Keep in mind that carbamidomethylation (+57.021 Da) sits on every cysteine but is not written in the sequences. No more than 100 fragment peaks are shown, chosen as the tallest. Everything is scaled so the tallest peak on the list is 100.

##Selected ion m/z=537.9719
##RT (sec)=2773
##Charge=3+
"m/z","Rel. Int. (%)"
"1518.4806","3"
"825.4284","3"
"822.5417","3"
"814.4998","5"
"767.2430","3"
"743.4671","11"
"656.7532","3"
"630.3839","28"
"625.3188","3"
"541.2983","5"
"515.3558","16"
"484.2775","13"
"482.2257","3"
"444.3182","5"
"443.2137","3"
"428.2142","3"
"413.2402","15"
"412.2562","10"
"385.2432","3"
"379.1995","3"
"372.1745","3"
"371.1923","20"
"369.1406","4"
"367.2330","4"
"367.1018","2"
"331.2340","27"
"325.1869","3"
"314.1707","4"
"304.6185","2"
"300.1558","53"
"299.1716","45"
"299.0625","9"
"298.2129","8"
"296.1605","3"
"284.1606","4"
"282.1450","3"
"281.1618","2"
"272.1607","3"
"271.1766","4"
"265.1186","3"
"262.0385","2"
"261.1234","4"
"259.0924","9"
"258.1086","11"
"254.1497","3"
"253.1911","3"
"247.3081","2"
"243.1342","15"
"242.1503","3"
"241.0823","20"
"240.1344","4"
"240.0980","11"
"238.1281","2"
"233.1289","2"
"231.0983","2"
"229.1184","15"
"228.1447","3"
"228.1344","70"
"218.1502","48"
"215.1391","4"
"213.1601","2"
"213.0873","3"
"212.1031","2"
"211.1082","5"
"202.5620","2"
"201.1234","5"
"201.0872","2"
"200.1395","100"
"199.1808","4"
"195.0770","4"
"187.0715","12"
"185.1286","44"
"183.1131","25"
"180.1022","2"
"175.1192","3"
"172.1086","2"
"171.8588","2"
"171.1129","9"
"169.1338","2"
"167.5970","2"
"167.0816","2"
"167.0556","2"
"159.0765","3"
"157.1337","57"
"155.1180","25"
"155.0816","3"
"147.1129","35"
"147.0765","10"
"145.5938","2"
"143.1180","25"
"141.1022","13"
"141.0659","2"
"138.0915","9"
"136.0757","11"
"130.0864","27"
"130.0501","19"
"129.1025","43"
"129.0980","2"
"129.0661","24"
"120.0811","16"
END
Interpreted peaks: 147.1129 -> y1, 218.1502 -> y2, 331.2340 -> y3, 444.3182 -> y4, 515.3558 -> y5, 630.3839 -> y6, 743.4671 -> y7, 814.4998 -> y8, 228.1344 -> b2, 299.1716 -> b3, 412.2562 -> b4, 541.2983 -> b5, 129.1025 -> y1-H2O, 130.0864 -> y1-NH3, 201.1234 -> y2-NH3, 211.1082 -> b2-NH3, 281.1618 -> b3-H2O, 282.1450 -> b3-NH3, 200.1395 -> a2, 271.1766 -> a3, 296.1605 -> ALE-H2O internal, 298.2129 -> LAL internal, 300.1558 -> AID internal, 314.1707 -> ALE internal, 371.1923 -> AIDA internal, 372.1745 -> LEE internal, 413.2402 -> IDAI internal, 428.2142 -> QAID internal, 443.2137 -> ALEE internal
Shortlist:
1. NLALEEQAIDAIIAK: 0.99
Modifications: none; Chemical formula: C71H122N18O24; Monoisotopic mass: 1610.8879 Da; Explained intensity: 53%; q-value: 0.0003; Protein: Trigger factor (tig, A0A191W2Z4); Protein's organism: Vibrio anguillarum; Observed mass: 1610.894 Da; Order not shown by the fragments: N1-L2, E6-Q7

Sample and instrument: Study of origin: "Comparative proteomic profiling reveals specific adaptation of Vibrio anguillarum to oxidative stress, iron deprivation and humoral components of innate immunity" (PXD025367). Origin (species): Vibrio anguillarum. The protein sample was treated with trypsin for digestion. Which instrument and fragmentation? Q Exactive and HCD.